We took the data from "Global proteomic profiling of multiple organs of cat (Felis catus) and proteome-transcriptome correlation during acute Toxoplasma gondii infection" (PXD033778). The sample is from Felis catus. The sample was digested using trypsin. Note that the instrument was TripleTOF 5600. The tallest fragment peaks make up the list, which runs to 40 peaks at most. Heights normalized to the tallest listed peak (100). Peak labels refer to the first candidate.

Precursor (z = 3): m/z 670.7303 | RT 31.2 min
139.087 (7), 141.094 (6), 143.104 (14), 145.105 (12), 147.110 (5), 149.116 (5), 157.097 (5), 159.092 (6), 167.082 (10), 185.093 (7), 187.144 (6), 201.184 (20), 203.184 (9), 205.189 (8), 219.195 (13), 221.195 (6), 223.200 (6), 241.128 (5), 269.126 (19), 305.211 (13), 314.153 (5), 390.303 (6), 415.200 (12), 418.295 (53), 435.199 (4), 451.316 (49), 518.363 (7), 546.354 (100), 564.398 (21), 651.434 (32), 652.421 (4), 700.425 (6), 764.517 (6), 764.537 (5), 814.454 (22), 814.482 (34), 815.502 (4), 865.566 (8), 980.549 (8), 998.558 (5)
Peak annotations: {"546.354": "b2", "418.295": "b1", "451.316": "y1", "814.482": "b5", "651.434": "y3", "564.398": "y2", "269.126": "internal-PGN", "305.211": "tag ion", "167.082": "internal-PS-H2O", "980.549": "b7-H2O", "865.566": "y5", "185.093": "internal-PS", "518.363": "a2", "700.425": "b4", "764.517": "y4", "390.303": "a1", "157.097": "internal-PS-CO", "998.558": "b7"}
Sequence: (itraq8)-IQPGNPSFTLSLK(itraq8)
P(correct): 99%
Mods: an iTRAQ 8-plex tag on the N-terminus and an iTRAQ 8-plex tag on K13
Theoretical neutral mass: 2009.1771 Da
Precursor error: -4.0 ppm
Intensity explained: 68%
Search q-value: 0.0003
Protein's organism: Felis catus
Neutral mass: 2009.169 Da